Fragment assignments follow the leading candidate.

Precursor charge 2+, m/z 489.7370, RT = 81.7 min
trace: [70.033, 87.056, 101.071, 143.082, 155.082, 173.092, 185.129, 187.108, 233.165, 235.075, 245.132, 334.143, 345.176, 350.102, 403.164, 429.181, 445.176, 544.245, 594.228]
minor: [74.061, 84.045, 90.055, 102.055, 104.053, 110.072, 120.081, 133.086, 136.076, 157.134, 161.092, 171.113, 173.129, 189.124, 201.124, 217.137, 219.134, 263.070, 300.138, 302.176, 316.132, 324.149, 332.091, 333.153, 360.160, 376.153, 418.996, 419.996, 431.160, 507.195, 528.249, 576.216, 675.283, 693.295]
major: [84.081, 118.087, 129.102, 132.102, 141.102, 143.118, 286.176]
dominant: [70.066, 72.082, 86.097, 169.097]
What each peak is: [(70.066, "imm P"), (86.097, "imm L/I"), (72.082, "imm V"), (169.097, "internal PA"), (286.176, "y3"), (118.087, "y1"), (141.102, "internal PA-CO"), (189.124, "y2"), (332.091, "internal DM(ox)S-H2O"), (217.137, "a2"), (263.070, "internal DM(ox)"), (360.160, "b3"), (104.053, "imm M"), (675.283, "b6-H2O"), (171.113, "y2-H2O"), (576.216, "b5-H2O"), (693.295, "b6"), (376.153, "internal LDM(ox)"), (316.132, "internal M(ox)SV-H2O"), (507.195, "b4"), (594.228, "b5"), (245.132, "b2"), (334.143, "internal M(ox)SV"), (350.102, "internal DM(ox)S"), (187.108, "internal SV"), (235.075, "internal M(ox)S")]
Proposed sequence: MLDM(ox)SVPAV [high, 95%]
Modifications: oxidation on M4; Elemental formula: C41H71N9O14S2; Calculated monoisotopic mass: 977.4562 Da; Explained intensity: 68%; Bond coverage: 7 of 8; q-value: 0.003; From protein: Lon protease homolog 2, peroxisomal (LONP2, Q86WA8); Location: 160-168; Taxon: Homo sapiens; Precursor neutral mass: 977.459 Da; Order taken from the database: M1-L2

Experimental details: Sample organism: Homo sapiens. Sample details: strain: HAP1; material: cultured cells; extract: HLA class I immunopeptides (W6/32 immunoprecipitation). The samples were not digested with a protease. The instrument in this experiment was Q Exactive HF; ions were fragmented by HCD.